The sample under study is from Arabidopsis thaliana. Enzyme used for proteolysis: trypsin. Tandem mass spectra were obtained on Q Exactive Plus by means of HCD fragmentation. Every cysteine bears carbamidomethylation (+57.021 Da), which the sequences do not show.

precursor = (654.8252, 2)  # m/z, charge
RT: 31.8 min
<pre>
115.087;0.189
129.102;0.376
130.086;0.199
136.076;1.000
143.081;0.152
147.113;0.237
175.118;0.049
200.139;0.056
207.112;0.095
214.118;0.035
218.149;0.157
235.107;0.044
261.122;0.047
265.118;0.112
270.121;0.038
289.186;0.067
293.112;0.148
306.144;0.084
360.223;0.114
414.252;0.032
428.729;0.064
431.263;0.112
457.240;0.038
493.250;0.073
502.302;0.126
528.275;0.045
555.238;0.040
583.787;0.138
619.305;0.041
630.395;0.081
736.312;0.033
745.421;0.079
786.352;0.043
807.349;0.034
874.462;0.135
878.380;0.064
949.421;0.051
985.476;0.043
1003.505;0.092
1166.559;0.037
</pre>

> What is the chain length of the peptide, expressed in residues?
13 amino acid residues.

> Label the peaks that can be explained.
147.11 (y1) | 218.15 (y2) | 289.19 (y3) | 360.22 (y4) | 431.26 (y5) | 502.30 (y6) | 630.40 (y7) | 745.42 (y8) | 874.46 (y9) | 1003.51 (y10) | 1166.56 (y11) | 583.79 (y11 2+) | 619.31 (y12 2+) | 143.08 (b2) | 306.14 (b3) | 807.35 (b7) | 878.38 (b8) | 949.42 (b9) | 129.10 (y1-H2O) | 130.09 (y1-NH3) | 200.14 (y2-H2O) | 428.73 (y9-H2O 2+) | 493.25 (y10-H2O 2+) | 115.09 (a2) | 207.11 (int. AY-CO) | 214.12 (int. AAA) | 235.11 (int. AY) | 265.12 (int. YE-CO) | 293.11 (int. YE) | 136.08 (immonium Y)

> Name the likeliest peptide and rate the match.
AAYEEDKAAAAAK
Conf.: firm, 99%

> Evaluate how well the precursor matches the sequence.
Expected m/z 654.8251; deviation +0.1 ppm.

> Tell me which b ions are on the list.
b2, b3, b7, b8 and b9.

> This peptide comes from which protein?
Asparagine synthetase [glutamine-hydrolyzing] 2 (ASN2, Q9LV77), residues 552 to 564; it is shared, with other genes numbering 1.

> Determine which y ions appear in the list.
y1, y2, y3, y4, y5, y6, y7, y8, y9, y10, y11 and y12.